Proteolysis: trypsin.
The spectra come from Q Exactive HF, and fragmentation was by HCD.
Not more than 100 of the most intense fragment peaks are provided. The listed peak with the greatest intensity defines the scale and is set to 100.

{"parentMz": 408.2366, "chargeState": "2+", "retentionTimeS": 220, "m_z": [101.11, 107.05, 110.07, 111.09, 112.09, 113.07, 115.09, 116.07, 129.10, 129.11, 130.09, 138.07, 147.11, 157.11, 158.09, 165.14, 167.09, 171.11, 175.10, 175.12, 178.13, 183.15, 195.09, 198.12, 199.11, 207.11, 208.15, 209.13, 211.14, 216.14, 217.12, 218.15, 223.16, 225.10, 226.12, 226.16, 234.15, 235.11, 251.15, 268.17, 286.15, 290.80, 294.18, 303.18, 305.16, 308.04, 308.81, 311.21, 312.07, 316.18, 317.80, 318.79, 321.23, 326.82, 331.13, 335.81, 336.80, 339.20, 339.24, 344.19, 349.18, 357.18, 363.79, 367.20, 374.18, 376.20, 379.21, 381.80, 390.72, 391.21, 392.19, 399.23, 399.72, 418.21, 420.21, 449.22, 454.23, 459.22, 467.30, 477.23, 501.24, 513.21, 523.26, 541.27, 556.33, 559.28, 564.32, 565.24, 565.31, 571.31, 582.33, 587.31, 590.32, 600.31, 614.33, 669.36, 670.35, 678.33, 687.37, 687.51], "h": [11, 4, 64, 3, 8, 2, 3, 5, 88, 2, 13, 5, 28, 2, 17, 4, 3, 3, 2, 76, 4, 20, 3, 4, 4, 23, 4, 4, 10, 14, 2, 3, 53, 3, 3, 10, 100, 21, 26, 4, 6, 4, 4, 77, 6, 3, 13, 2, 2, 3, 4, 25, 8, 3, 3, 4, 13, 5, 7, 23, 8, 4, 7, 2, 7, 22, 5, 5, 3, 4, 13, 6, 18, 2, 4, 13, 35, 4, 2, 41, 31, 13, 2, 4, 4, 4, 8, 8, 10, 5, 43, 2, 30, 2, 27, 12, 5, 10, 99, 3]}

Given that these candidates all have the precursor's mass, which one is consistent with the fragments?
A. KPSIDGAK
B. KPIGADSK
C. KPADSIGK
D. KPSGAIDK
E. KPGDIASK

Answer: B (KPIGADSK). Per candidate, the matched b and y ions number 7 for A, 13 for B, 6 for C, 6 for D and 8 for E.

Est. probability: 99%
Peak annotations: 147.11 = y1; 234.15 = y2; 349.18 = y3; 420.21 = y4; 477.23 = y5; 590.32 = y6; 687.37 = y7; 344.19 = y7(2+); 226.16 = b2; 339.24 = b3; 467.30 = b5; 582.33 = b6; 669.36 = b7; 129.10 = y1-H2O; 130.09 = y1-NH3; 216.14 = y2-H2O; 217.12 = y2-NH3; 459.22 = y5-H2O; 208.15 = b2-H2O; 209.13 = b2-NH3; 321.23 = b3-H2O; 564.32 = b6-H2O; 101.11 = a1; 399.23 = precursor-H2O(2+); 399.72 = precursor-NH3(2+); 268.17 = internal PIG; 331.13 = internal GADS; 339.20 = internal PIGA; 357.18 = internal IGAD; 454.23 = internal PIGAD; 541.27 = internal PIGADS